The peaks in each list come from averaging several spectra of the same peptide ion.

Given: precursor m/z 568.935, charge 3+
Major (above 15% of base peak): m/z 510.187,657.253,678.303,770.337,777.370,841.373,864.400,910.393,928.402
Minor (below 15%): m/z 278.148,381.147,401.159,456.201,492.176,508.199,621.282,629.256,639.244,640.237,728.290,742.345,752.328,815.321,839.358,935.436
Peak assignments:
m/z 278.148: y(2)
m/z 508.199: y(4)
m/z 621.282: y(5)
m/z 678.303: y(6)
m/z 777.370: y(7)
m/z 864.400: y(8)
m/z 935.436: y(9)
m/z 381.147: b(3)
m/z 510.187: b(4)
m/z 657.253: b(5)
m/z 770.337: b(6)
m/z 841.373: b(7)
m/z 928.402: b(8)
m/z 492.176: b(4)-H2O
m/z 639.244: b(5)-H2O
m/z 752.328: b(6)-H2O
m/z 910.393: b(8)-H2O
m/z 629.256: a(5)
m/z 742.345: a(6)
m/z 401.159: internal-GLDD
m/z 640.237: b(5)-H2O isotope
Putative peptide: ENHEFLASVGLDDMK
How sure: 99%
Matched intensity: 95%
Backbone bonds with an ion: 10 of 14

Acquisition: Sample from Zea mays. MS2 fragmentation method: CID.